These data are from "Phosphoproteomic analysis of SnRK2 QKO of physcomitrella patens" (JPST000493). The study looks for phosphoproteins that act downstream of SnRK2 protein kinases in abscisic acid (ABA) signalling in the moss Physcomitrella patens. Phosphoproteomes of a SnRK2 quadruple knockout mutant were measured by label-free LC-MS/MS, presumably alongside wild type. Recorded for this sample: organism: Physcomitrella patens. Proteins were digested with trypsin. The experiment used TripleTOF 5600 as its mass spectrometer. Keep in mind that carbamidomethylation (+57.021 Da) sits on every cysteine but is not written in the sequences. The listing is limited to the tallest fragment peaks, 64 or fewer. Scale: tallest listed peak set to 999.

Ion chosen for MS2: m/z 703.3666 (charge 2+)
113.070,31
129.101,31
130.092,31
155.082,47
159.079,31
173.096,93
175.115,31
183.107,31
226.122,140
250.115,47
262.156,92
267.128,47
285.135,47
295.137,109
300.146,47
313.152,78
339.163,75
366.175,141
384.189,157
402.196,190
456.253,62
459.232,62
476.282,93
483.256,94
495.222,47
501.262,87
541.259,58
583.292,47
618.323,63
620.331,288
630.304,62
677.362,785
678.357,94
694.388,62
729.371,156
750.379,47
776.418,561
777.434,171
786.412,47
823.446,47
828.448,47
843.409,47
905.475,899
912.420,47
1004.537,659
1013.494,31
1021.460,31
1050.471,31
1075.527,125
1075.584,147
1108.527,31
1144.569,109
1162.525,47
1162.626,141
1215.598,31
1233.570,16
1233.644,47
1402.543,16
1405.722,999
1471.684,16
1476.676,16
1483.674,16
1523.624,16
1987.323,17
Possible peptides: {"ATASAVEVGGSTISR": "99%"}
PTMs: none
Mass error: -1.6 ppm
Explained intensity: 74%
Bond coverage: 11 of 14
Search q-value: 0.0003
Measured neutral mass: 1404.719 Da
Specificity: one end was not made by the enzyme
Peak annotations:
113.070,31 "?"
129.101,31 "?"
130.092,31 "?"
155.082,47 "b2-H2O"
159.079,31 "?"
173.096,93 "?"
175.115,31 "?"
183.107,31 "?"
226.122,140 "b3-H2O"
250.115,47 "?"
262.156,92 "y2"
267.128,47 "?"
285.135,47 "?"
295.137,109 "?"
300.146,47 "?"
313.152,78 "b4-H2O"
339.163,75 "?"
366.175,141 "?"
384.189,157 "b5-H2O"
402.196,190 "b5"
456.253,62 "?"
459.232,62 "?"
476.282,93 "y4"
483.256,94 "b6-H2O"
495.222,47 "?"
501.262,87 "b6"
541.259,58 "?"
583.292,47 "?"
618.323,63 "?"
620.331,288 "y6"
630.304,62 "b7"
677.362,785 "y7"
678.357,94 "?"
694.388,62 "?"
729.371,156 "b8"
750.379,47 "?"
776.418,561 "y8"
777.434,171 "?"
786.412,47 "b9"
823.446,47 "?"
828.448,47 "?"
843.409,47 "b10"
905.475,899 "y9"
912.420,47 "?"
1004.537,659 "y10"
1013.494,31 "b12-H2O"
1021.460,31 "?"
1050.471,31 "?"
1075.527,125 "?"
1075.584,147 "y11"
1108.527,31 "?"
1144.569,109 "b13"
1162.525,47 "?"
1162.626,141 "y12"
1215.598,31 "?"
1233.570,16 "?"
1233.644,47 "y13"
1402.543,16 "?"
1405.722,999 "p"
1471.684,16 "?"
1476.676,16 "?"
1483.674,16 "?"
1523.624,16 "?"
1987.323,17 "?"